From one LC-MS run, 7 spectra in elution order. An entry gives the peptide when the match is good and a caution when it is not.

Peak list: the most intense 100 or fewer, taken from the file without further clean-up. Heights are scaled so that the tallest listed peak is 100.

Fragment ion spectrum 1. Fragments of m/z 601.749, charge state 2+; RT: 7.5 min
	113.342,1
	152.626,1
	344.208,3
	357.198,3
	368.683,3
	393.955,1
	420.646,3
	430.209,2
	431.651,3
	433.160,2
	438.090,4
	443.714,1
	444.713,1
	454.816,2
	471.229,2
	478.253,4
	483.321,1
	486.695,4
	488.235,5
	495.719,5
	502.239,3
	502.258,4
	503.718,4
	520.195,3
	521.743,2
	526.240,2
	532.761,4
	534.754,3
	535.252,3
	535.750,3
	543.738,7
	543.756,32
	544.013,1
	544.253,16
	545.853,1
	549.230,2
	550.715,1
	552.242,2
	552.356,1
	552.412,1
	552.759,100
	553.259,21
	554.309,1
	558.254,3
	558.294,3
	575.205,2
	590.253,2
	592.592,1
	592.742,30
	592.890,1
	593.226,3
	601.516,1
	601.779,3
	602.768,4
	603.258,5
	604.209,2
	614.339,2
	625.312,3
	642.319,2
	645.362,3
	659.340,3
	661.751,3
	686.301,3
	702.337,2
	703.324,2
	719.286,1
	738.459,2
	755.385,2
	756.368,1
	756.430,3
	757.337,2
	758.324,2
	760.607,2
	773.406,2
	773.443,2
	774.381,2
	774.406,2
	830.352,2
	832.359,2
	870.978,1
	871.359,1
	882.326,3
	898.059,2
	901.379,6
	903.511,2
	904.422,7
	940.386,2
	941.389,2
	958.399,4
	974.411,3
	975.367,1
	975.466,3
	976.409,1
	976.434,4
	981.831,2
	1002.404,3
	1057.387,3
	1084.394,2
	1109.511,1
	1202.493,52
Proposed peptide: EAMNTRES(+79.97)GK (prob. 99%)
Fragment matches: 757.34: y6 | 871.36: y7 +N | 1002.40: y8 +M | 703.32: b6 | 832.36: b7 +E | 558.29: y5-H3PO4 | 659.34: y6-H3PO4 | 904.42: y8-H3PO4 | 975.47: y9-H3PO4 | 488.24: y9-H3PO4++ | 686.30: b6-NH3 | 901.38: b8-H3PO4 | 958.40: b9-H3PO4 | 552.76: p-H3PO4++ | 592.74: p-H2O++ | 593.23: p-NH3++ | 553.26: p-H3PO4++ isotope

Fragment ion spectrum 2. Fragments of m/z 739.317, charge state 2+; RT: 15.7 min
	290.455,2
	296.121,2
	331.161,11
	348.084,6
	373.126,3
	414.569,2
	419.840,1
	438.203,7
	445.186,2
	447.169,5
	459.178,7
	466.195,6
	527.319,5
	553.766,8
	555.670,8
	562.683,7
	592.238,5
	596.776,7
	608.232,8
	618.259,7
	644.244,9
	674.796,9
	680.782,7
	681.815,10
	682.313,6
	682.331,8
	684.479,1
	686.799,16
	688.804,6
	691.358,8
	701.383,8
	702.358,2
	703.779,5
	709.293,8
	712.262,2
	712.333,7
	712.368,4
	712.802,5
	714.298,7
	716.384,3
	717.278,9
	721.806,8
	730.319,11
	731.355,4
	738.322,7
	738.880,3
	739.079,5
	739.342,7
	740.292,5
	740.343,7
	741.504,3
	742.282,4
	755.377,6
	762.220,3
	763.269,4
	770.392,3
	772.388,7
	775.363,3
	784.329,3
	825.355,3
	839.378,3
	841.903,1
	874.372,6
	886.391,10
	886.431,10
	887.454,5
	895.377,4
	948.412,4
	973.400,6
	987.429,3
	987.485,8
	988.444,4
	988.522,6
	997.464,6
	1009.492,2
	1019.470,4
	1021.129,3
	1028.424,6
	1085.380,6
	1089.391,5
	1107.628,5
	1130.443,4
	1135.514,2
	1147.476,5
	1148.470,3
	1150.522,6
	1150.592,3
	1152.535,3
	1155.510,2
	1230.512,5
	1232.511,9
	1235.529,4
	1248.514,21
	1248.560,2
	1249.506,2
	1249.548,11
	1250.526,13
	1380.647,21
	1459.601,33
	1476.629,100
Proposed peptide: TQTC(+57.02)TSSSLS(+79.97)PTK (prob. 85%); alternatively TQTC(+57.02)TSSSLSPT(+79.97)K (prob. 10%)
The peaks do not settle the modification site.
Fragment matches, taking the likeliest candidate: 712.33: y6 | 886.39: y8 +SS | 987.43: y9 +T | 1147.48: y10 +C(+57.02) | 1248.51: y11 +T | 688.80: y12++ +Q | 331.16: b3 +TQT | 592.24: b5 +C(+57.02)T | 527.32: y5-H3PO4 | 701.38: y7-H3PO4 | 1130.44: y10-NH3 | 1150.52: y11-H3PO4 | 1230.51: y11-H2O | 948.41: b9-H2O | 730.32: p-H2O++ | 1148.47: y10 isotope

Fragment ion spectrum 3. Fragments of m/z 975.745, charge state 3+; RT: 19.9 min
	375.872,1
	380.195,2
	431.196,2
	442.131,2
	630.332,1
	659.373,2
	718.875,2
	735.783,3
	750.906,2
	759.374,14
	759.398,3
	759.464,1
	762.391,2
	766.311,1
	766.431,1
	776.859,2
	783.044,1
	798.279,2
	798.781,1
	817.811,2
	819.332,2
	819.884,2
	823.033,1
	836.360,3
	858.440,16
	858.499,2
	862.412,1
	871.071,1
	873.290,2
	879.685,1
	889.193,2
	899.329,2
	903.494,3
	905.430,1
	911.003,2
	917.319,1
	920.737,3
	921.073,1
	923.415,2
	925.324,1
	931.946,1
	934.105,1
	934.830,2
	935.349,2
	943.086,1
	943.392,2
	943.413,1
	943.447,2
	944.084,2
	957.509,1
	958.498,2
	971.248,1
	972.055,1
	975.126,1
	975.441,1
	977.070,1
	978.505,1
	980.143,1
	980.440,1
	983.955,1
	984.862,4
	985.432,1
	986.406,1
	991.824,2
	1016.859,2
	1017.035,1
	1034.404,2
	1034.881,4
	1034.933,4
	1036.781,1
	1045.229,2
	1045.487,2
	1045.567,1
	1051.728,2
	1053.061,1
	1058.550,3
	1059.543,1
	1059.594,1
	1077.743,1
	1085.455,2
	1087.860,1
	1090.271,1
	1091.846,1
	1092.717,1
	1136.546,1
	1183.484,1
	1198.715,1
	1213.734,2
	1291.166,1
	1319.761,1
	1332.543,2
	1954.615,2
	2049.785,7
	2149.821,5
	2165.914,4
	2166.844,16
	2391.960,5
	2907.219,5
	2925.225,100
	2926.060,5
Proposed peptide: S(+79.97)PS(+79.97)PGPNHTSNSSNASNATVVPQNSSAR (prob. 20%); alternatively S(+79.97)PSPGPNHTSNSS(+79.97)NASNATVVPQNSSAR (prob. 15%); alternatively S(+79.97)PSPGPNHTSNS(+79.97)SNASNATVVPQNSSAR (prob. 10%); alternatively S(+79.97)PSPGPNHTS(+79.97)NSSNASNATVVPQNSSAR (prob. 10%)
The peaks do not settle the modification site.
Fragment matches, taking the likeliest candidate: 759.37: y7 | 380.20: y7++ | 858.44: y8 +V | 957.51: y9 +V | 1058.55: y10 +T | 798.28: b15++ | 984.86: b19++ | 1034.40: b20++ +V | 2166.84: b21 +V | 2391.96: b23 +PQ | 925.32: b18-H2O++ | 2049.79: b20-H2O | 2149.82: b21-NH3 | 1034.93: b21-H3PO4++ | 2165.91: b22-H3PO4 | 943.09: p-H3PO4+++ | 2925.23: p | 798.78: b15++ isotope | 943.41: p-H3PO4+++ isotope

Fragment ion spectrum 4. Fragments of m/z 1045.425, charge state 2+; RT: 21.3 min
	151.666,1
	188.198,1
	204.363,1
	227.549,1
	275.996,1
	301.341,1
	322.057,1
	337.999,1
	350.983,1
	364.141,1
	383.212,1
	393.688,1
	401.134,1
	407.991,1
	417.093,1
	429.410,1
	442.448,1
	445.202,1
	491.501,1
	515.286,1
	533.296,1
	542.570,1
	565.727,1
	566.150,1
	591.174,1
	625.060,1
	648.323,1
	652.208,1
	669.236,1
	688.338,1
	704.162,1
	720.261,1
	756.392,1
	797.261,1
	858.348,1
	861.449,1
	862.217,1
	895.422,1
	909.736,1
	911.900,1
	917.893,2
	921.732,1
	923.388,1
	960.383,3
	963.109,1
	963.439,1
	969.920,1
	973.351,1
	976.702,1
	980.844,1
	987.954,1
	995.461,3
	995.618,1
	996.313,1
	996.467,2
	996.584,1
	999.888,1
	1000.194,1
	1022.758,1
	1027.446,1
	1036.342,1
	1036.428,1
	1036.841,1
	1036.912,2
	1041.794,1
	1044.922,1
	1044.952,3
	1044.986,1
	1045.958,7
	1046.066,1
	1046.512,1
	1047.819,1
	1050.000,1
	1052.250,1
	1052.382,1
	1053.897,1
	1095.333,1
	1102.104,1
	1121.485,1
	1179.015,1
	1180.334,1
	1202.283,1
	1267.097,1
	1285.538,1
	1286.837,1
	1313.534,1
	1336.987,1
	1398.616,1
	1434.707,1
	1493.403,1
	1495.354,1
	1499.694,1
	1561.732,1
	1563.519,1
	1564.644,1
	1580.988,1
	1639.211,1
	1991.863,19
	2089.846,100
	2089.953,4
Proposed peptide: KDSNELSDS(+79.97)AGEEDSADLK (prob. 20%); alternatively KDSNELS(+79.97)DSAGEEDSADLK (prob. 20%); alternatively KDS(+79.97)NELSDSAGEEDSADLK (prob. 15%)
The peaks do not settle the modification site.
Fragment matches, taking the likeliest candidate: 533.30: y5 | 648.32: y6 +D | 963.44: y9 +GEE | 445.20: b4 | 515.29: y5-H2O | 923.39: b18-H3PO4++ | 1036.43: p-H2O++ | 1036.91: p-NH3++ | 2089.85: p

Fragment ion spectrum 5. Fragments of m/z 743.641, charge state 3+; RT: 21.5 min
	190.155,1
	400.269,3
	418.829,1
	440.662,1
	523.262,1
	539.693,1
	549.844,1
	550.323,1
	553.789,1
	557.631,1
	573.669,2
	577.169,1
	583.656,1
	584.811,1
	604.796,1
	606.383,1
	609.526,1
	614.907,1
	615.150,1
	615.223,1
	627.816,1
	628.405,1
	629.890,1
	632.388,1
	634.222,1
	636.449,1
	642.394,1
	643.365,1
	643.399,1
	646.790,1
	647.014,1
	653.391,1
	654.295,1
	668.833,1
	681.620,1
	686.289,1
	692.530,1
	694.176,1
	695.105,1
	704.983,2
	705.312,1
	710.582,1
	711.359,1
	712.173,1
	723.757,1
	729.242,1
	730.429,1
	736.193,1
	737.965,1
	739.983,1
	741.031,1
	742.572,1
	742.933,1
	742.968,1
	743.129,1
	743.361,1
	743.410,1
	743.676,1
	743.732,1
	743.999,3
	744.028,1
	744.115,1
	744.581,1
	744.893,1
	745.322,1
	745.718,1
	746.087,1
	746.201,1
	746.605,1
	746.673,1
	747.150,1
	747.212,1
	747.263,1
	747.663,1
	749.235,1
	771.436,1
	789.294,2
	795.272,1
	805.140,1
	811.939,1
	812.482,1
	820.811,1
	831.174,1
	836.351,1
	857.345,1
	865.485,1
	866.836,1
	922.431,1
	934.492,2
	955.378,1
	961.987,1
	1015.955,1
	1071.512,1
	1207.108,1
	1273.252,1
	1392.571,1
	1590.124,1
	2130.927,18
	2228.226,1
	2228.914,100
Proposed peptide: T(+79.97)ASETRS(+79.97)EGSEYEEIPKR (prob. 10%); alternatively TAS(+79.97)ETRS(+79.97)EGSEYEEIPKR (prob. 10%); alternatively T(+79.97)AS(+79.97)ETRSEGSEYEEIPKR (prob. 5%); alternatively T(+79.97)ASETRSEGS(+79.97)EYEEIPKR (prob. 5%)
The peaks do not settle the modification site.
Fragment matches, taking the likeliest candidate: 400.27: y3 +PKR | 642.39: y5 +EI | 771.44: y6 +E | 934.49: y7 +Y | 668.83: y11++ | 523.26: y8-H2O++ | 1015.96: y17-NH3++ | 737.97: p-NH3+++ | 2228.91: p

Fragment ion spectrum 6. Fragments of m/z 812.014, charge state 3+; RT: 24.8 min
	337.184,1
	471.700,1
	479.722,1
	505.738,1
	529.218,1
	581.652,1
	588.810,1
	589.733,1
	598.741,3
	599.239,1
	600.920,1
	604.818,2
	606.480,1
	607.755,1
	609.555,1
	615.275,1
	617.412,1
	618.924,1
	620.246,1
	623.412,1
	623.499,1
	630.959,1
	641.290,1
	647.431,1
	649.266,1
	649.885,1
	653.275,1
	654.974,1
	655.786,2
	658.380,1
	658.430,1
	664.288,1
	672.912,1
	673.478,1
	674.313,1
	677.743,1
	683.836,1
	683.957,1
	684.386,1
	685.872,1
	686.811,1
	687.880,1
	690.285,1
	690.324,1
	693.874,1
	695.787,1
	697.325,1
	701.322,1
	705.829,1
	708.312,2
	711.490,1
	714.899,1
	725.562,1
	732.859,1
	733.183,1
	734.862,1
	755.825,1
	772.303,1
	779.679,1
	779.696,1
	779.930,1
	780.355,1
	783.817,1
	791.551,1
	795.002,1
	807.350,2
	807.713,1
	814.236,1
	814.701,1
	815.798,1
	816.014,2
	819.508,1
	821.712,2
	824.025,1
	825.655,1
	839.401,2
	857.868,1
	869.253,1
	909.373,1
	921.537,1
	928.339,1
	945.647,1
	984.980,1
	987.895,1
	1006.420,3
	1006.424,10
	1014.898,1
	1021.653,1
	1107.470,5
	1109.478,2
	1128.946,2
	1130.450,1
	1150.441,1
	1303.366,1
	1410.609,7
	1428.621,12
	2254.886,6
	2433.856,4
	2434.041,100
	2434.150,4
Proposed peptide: KRSS(+79.97)EC(+57.02)LDGTLTPSDGQSMER (prob. 30%); alternatively KRS(+79.97)SEC(+57.02)LDGTLTPSDGQSMER (prob. 30%)
The peaks do not settle the modification site.
Fragment matches, taking the likeliest candidate: 909.37: y8 | 1006.42: y9 +P | 1107.47: y10 +T | 607.76: b10++ | 664.29: b11++ +L | 1428.62: b12 +T | 1130.45: b20++ | 690.29: y6-NH3 | 479.72: b8-H3PO4++ | 598.74: b10-H2O++ | 655.79: b11-NH3++ | 1410.61: b12-H2O | 2434.04: p | 599.24: b10-H2O++ isotope

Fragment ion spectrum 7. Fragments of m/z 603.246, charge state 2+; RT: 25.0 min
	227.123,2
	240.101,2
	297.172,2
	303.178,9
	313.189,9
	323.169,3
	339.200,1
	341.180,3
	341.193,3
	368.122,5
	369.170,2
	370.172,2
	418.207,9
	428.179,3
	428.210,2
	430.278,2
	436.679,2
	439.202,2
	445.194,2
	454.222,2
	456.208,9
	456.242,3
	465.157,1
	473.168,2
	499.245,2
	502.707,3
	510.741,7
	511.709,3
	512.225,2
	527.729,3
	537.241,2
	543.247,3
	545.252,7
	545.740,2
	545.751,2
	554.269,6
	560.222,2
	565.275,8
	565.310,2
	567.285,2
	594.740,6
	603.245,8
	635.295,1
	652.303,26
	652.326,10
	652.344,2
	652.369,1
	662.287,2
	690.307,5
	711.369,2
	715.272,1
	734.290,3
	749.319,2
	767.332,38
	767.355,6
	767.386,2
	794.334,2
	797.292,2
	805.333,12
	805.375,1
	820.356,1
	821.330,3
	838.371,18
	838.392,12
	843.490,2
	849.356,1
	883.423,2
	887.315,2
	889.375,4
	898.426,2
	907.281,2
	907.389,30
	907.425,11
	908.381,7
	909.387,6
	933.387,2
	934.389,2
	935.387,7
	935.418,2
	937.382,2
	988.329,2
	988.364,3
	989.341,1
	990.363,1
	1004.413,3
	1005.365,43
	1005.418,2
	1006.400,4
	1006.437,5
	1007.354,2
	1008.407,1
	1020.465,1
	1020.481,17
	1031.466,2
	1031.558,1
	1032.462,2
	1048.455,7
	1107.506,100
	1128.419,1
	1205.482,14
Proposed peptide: SIS(+79.97)ADSFDQR (prob. 99%)
Fragment matches: 303.18: y2 +QR | 418.21: y3 +D | 565.28: y4 +F | 652.30: y5 +S | 767.33: y6 +D | 838.37: y7 +A | 1005.37: y8 +S(+79.97) | 368.12: b3 +SIS(+79.97) | 749.32: y6-H2O | 820.36: y7-H2O | 907.39: y8-H3PO4 | 1020.48: y9-H3PO4 | 510.74: y9-H3PO4++ | 341.18: b4-H3PO4 | 456.21: b5-H3PO4 | 543.25: b6-H3PO4 | 690.31: b7-H3PO4 | 805.33: b8-H3PO4 | 933.39: b9-H3PO4 | 594.74: p-NH3++ | 603.25: p++ | 1205.48: p | 934.39: b9-H3PO4 isotope

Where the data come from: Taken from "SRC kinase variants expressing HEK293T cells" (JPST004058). The sample derives from Homo sapiens. The peptides result from digestion with trypsin.